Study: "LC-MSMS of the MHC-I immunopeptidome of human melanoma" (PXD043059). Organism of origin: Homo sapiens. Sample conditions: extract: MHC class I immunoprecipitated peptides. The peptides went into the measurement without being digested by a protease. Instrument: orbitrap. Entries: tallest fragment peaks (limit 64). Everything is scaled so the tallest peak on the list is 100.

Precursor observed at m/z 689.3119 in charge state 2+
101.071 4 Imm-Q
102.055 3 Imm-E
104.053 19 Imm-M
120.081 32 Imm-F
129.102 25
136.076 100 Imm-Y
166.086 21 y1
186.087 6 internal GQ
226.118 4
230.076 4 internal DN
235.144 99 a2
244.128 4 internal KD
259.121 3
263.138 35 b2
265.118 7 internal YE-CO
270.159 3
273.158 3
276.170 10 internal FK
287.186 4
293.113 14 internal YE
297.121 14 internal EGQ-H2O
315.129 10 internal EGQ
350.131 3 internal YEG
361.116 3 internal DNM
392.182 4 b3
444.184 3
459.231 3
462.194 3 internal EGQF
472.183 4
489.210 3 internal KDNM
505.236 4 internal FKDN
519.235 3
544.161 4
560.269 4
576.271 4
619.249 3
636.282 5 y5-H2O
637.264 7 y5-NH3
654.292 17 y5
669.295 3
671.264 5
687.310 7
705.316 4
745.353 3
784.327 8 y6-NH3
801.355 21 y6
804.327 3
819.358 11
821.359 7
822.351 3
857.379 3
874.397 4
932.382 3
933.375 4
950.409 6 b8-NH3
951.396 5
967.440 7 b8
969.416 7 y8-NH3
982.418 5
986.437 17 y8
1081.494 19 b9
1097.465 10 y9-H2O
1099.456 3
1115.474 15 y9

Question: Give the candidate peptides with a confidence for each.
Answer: VYEGQFKDNMF, near certain, 99%

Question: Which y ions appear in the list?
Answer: y1, y5, y6, y8 and y9.

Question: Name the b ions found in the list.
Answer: b2, b3, b8 and b9.